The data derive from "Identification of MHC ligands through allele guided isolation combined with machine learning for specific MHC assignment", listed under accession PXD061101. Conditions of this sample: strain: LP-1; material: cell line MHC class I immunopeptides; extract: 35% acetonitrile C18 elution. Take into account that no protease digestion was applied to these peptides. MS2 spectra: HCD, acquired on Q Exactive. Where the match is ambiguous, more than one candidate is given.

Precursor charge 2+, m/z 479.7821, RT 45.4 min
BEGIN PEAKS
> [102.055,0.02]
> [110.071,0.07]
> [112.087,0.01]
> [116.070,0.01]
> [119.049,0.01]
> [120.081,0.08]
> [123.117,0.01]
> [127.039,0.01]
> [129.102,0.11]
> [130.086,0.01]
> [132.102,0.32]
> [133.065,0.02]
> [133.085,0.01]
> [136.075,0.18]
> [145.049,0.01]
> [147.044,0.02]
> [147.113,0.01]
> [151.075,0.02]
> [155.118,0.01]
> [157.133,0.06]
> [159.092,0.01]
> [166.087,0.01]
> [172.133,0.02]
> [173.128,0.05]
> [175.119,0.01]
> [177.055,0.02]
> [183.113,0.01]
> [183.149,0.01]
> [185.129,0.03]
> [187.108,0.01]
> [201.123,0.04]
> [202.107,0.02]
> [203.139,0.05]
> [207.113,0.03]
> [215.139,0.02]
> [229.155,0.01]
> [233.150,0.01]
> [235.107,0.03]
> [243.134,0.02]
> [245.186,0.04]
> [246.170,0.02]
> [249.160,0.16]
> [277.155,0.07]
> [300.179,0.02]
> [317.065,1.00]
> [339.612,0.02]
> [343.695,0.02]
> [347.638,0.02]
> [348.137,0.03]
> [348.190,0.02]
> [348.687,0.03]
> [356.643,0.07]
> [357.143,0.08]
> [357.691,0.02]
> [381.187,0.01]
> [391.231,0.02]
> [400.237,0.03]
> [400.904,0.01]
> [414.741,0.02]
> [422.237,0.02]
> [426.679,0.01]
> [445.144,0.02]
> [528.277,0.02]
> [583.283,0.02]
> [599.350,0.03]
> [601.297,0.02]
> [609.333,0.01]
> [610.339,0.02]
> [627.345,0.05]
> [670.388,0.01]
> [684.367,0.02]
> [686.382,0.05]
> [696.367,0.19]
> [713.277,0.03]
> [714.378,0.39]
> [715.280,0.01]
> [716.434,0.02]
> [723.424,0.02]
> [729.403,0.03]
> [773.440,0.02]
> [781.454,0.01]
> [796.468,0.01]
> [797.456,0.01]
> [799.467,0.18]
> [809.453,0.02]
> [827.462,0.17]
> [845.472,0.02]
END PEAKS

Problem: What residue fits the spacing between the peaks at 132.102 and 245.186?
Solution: Observed 113.084, residue mass 113.084, matched to leucine or isoleucine (L/I).

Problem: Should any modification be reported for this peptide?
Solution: The answer is no.

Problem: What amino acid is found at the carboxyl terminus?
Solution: That is leucine or isoleucine (L/I).

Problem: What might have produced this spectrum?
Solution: IEREVSIL (prob. 95%)

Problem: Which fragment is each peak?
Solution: {"immonium E": 102.055, "immonium R-NH3": 112.087, "y1": 132.102, "a2": 215.139, "b2": 243.134, "y2": 245.186, "b6-H2O++": 348.687, "b6++": 357.691, "b4": 528.277, "a5": 599.350, "b5-H2O": 609.333, "b5": 627.345, "a6": 686.382, "b6-H2O": 696.367, "b6": 714.378, "y6": 716.434, "a7": 799.467, "b7-H2O": 809.453, "b7": 827.462, "y7": 845.472}

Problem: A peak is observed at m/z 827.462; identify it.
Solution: The identity of the m/z 827.462 peak is b7: the first 7 residues (IEREVSI), charge 1+.

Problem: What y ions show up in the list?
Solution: y1, y2, y6 and y7.

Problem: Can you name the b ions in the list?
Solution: b2, b4, b5, b6 and b7.